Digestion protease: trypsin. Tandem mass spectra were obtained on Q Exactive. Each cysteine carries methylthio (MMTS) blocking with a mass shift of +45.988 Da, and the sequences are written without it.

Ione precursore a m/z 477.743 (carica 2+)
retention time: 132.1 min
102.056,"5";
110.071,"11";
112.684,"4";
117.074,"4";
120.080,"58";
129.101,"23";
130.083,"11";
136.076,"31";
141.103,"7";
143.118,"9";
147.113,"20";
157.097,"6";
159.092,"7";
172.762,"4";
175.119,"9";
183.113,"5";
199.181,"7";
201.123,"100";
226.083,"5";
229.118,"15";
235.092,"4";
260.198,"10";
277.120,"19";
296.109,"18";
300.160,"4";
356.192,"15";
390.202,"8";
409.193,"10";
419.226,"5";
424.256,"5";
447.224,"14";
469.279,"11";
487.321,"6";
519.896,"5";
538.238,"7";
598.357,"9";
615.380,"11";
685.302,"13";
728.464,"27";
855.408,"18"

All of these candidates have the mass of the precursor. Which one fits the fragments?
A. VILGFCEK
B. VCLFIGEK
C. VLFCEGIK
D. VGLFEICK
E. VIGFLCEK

D = VGLFEICK.

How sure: 99%
Ion assignments:
* 102.056 = imm E
* 120.080 = imm F
* 129.101 = a2+
* 147.113 = y1+
* 157.097 = b2+
* 296.109 = y2+
* 390.202 = int(LFE)
* 409.193 = y3+
* 447.224 = int(GLFE)
* 538.238 = y4+
* 685.302 = y5+
* 855.408 = y7+